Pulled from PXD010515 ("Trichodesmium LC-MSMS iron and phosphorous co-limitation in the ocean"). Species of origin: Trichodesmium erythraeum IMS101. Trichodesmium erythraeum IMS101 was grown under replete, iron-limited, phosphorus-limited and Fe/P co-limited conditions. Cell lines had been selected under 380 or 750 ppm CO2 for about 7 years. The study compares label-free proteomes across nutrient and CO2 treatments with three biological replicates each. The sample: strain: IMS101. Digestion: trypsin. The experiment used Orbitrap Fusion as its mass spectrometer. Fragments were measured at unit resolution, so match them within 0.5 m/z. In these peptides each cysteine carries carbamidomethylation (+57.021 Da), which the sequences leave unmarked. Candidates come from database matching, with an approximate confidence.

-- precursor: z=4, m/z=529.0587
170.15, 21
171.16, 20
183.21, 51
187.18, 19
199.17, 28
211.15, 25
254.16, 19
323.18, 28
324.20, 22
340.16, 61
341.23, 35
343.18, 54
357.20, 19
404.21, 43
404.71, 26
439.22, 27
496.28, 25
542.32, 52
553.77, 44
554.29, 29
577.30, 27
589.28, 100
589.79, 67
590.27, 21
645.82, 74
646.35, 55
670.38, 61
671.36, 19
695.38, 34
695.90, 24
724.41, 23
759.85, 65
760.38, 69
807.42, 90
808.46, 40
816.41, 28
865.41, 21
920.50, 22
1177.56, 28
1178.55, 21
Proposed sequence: ITGLPIEVIADAIHQAKPAR - very high
Modifications: none
Chemical formula: C95H161N27O27
Error: +0.1 ppm
Matched intensity: 61%
Protein: Polyribonucleotide nucleotidyltransferase (pnp, Q115K2)
Taxon: Trichodesmium erythraeum
Observed mass: 2112.206 Da
Order not fixed by the main ion series: I1-L4, A16-K17, P18-R20
Fragment ions: 343.18 is y3; 542.32 is y5; 670.38 is y6; 807.42 is y7; 404.21 is y7++; 920.50 is y8; 496.28 is y9++; 553.77 is y10++; 1177.56 is y11; 589.28 is y11++; 645.82 is y12++; 695.38 is y13++; 760.38 is y14++; 816.41 is y15++; 865.41 is y16++; 724.41 is b7; 254.16 is b3-H2O; 187.18 is a2; 357.20 is a4; 577.30 is b6-H2O or y16+++; 671.36 is y6 isotope; 808.46 is y7 isotope; 1178.55 is y11 isotope